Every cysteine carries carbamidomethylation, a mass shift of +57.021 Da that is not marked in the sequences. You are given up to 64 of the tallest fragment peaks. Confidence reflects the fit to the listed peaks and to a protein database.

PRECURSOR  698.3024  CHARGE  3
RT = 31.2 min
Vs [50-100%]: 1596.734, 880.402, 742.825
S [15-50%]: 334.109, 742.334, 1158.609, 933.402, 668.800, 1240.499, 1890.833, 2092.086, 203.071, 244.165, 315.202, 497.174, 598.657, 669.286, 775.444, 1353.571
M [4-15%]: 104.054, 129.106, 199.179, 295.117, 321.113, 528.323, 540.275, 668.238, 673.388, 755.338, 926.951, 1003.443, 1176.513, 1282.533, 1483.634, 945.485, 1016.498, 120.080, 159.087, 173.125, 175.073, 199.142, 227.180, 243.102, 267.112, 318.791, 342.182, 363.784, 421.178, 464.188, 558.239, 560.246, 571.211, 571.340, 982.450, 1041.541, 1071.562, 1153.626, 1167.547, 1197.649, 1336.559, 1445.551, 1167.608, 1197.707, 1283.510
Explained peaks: y2 = 244.165, y3 = 315.202, y5 = 528.323, y9 = 1016.498, y11 = 1336.559, y11++ = 668.800, y12 = 1483.634, y12++ = 742.334, y13 = 1596.734, y14++ = 880.402, y15 = 1890.833, y16++ = 1003.443, b3 = 334.109, b4 = 497.174, a2 = 175.073, imm. M = 104.054, imm. F = 120.080
Best match: SDMYLFCCSYTHNVAPK - secure, 99%
Elemental formula: C91H133N23O28S3 | Mass error: +0.1 ppm | Cleavages seen: 10 of 16 | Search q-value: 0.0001

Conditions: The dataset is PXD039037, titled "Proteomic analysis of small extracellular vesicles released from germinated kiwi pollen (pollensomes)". Source species: Actinidia chinensis. Digestion enzyme: trypsin. Mass spectrometer: TripleTOF 6600.